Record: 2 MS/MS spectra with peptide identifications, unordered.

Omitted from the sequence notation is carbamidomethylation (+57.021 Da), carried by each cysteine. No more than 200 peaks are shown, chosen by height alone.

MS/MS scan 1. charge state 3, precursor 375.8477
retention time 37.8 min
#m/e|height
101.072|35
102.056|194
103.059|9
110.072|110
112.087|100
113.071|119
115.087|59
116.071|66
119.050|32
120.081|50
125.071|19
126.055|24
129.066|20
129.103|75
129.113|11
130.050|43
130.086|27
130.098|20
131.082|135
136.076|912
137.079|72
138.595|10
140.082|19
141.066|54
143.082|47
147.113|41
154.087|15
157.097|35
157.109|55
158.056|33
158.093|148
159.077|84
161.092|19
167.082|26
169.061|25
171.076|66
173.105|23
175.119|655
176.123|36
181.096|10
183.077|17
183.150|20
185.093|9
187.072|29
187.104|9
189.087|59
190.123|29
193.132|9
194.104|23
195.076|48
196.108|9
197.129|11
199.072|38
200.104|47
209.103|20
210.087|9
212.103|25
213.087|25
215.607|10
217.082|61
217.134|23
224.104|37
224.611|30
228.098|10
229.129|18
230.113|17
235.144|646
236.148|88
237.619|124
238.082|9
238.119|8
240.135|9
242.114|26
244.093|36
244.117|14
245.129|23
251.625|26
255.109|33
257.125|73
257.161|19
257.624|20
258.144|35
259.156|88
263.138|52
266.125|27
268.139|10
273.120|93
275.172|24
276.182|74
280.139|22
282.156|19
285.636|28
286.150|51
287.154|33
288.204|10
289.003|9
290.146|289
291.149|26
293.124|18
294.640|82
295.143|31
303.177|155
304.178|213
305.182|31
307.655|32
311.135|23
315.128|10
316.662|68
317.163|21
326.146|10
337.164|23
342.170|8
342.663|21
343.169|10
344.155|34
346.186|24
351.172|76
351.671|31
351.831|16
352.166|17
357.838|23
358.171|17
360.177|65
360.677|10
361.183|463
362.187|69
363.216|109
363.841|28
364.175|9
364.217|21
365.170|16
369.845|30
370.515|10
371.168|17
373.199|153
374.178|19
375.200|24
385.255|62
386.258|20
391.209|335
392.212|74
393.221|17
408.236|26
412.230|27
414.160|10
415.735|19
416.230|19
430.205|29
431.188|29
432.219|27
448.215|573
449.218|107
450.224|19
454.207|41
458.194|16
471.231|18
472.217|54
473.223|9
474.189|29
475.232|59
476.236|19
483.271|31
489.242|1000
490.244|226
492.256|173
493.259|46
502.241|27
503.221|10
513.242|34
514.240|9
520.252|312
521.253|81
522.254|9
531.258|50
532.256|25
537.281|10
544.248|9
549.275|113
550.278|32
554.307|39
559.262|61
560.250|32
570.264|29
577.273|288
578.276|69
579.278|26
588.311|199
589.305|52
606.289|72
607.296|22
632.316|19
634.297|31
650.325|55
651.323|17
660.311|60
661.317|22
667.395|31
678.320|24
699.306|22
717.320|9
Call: RFSEGTSADR [99%]
Marked peaks:
y1	175.119
y2	290.146
y3	361.183
y3 2+	181.096
y4	448.215
y4 2+	224.611
y6	606.289
b2	304.178
b3	391.209
b3 2+	196.108
b4	520.252
b5	577.273
b6	678.320
y1-H2O	157.109
y1-NH3	158.093
y2-NH3	273.120
y3-NH3	344.155
y4-H2O	430.205
y4-NH3	431.188
y4-H2O 2+	215.607
y5-H2O	531.258
y6-H2O 2+	294.640
y7-H2O	717.320
b3-H2O	373.199
b3-H2O 2+	187.104
b4-H2O	502.241
b4-NH3	503.221
b4-H2O 2+	251.625
b5-H2O	559.262
b5-NH3	560.250
b6-H2O	660.311
a1	129.113
a2	276.182
a3	363.216
a4	492.256
a5	549.275
a6	650.325
prec-H2O 3+	369.845
imm. E	102.056
imm. R-NH3	112.087
imm. F	120.081
imm. E isotope	103.059
y1 isotope	176.123
y2 isotope	291.149
y6-H2O 2+ isotope	295.143
b2 isotope	305.182
y3 isotope	362.187
a3 isotope	364.217
b3 isotope	392.212
y4 isotope	449.218
y4 2nd isotope	450.224
a4 isotope	493.259
b4 isotope	521.253
b4 2nd isotope	522.254
y5-H2O isotope	532.256
a5 isotope	550.278
b5 isotope	578.276
b5 2nd isotope	579.278
y6 isotope	607.296
a6 isotope	651.323
b6-H2O isotope	661.317

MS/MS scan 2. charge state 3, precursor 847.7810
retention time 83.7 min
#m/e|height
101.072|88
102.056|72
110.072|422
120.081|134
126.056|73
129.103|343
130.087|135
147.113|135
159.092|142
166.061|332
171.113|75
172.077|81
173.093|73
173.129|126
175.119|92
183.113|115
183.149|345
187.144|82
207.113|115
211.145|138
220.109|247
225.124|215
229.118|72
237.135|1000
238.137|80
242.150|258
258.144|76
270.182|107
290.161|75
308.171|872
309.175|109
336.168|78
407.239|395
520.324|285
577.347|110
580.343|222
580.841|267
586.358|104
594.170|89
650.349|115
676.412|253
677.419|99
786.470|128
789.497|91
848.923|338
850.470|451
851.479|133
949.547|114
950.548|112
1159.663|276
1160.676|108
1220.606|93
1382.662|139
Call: VHAVIGVLM[Oxidation]DDTDPLVTVM[Oxidation]KVEK [99%]
Marked peaks:
y1	147.113
y5	650.349
y7	850.470
y8	949.547
y10	1159.663
y10 2+	580.343
b2	237.135
b3	308.171
b4	407.239
b5	520.324
b6	577.347
b7	676.412
b8	789.497
b13	1382.662
y1-H2O	129.103
y1-NH3	130.087
y2-H2O	258.144
y5-CH4SO	586.358
y7-CH4SO	786.470
b3-H2O	290.161
AV internal	171.113
PL-CO internal	183.149
PL internal	211.145
VE internal	229.118
VIG internal	270.182
imm. E	102.056
imm. H	110.072
b2 isotope	238.137
b3 isotope	309.175
y10 2+ isotope	580.841
b7 isotope	677.419
y7 isotope	851.479
y8 isotope	950.548
y10 isotope	1160.676

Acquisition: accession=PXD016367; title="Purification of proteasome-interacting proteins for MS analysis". Species of origin: Homo sapiens. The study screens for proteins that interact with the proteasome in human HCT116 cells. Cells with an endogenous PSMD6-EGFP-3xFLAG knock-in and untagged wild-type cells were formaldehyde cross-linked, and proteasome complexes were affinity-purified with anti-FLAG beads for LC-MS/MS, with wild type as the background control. Sample conditions: strain: HCT116; material: cells; genotype: PSMD6-EGFP-3xFLAG knock-in (homozygous); treatment: formaldehyde cross-linking 0.2%; extract: anti-FLAG pull-down, FLAG peptide elution. The peptides result from digestion with trypsin. MS instrument: Q Exactive | fragmentation: HCD.